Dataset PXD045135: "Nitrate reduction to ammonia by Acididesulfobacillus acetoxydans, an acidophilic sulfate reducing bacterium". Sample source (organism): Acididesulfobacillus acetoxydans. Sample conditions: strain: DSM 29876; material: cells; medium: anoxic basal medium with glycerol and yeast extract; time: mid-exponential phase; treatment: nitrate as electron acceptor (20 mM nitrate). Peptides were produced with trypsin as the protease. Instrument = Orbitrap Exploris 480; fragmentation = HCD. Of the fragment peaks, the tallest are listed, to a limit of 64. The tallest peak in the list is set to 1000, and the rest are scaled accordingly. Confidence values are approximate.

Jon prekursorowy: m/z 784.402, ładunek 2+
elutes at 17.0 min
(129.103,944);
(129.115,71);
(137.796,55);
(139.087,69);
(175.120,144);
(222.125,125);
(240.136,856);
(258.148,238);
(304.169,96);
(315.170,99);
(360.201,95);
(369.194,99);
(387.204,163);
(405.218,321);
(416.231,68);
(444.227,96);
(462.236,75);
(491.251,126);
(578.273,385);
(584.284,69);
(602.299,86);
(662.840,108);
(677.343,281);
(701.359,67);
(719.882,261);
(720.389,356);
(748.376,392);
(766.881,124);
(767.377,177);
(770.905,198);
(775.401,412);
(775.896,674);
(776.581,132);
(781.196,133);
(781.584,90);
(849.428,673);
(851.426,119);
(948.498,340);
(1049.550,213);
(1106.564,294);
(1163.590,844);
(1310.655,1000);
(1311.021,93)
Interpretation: EKFGGTVTAVSMGGAR, very high
Theoretical neutral mass: 1566.7824 Da | Explained intensity: 75% | Bond coverage: 12 of 15 | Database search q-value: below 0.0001 | Source protein: Electron transfer flavoprotein subunit beta (DEACI_0459, A0A8S0X370) | Organism: Acididesulfobacillus acetoxydans | Neutral mass: 1566.789 Da | Residues whose order the peaks leave open: S11-M12, G13-A15
Marked peaks: 129.12 = Imm-R, 175.12 = y1, 240.14 = b2-H2O, 258.15 = b2, 315.17 = int GGTV, 360.20 = y4, 387.20 = b3-H2O, 405.22 = b3, 444.23 = b4-H2O, 462.24 = b4, 578.27 = y6, 602.30 = b6-H2O, 677.34 = y7, 701.36 = b7-H2O, 719.88 = y15 2+, 720.39 = y15 2+ isotope, 748.38 = y8, 775.40 = parent-H2O 2+, 775.90 = parent-NH3 2+, 849.43 = y9, 948.50 = y10, 1049.55 = y11, 1106.56 = y12, 1163.59 = y13, 1310.66 = y14